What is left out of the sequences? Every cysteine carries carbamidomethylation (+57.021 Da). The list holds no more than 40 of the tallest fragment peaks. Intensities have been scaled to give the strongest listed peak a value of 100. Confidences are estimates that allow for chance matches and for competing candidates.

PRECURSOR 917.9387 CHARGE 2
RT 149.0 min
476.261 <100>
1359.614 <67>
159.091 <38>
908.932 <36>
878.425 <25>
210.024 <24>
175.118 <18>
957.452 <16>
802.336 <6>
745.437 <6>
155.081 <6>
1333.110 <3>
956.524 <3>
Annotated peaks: 175.12: y1, 476.26: y4, 878.43: y7, 155.08: b2, 957.45: b10, 1359.61: b13, 908.93: p-H2O++
Best hit: GPLSTSGIEDMRDGPFR
Confidence in the match: good
Alternative assignments: none in contention
Mass error: -2.8 ppm; Explained intensity: 77%; Bonds covered: 4 of 16; Species: Pseudomonas putida; Order taken from the database: G1-P2, L3-D10, M11-D13, G14-F16

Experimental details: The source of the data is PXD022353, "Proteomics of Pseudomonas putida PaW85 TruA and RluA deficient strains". The sample was sourced from Pseudomonas putida KT2440. Sample conditions: strain: PaW85 (KT2440 isogenic); material: whole cells; genotype: rluA deletion; medium: M9 glucose + casamino acids; time: mid-log phase. Proteins were subjected to digestion with trypsin. The peptides were measured on LTQ Orbitrap XL.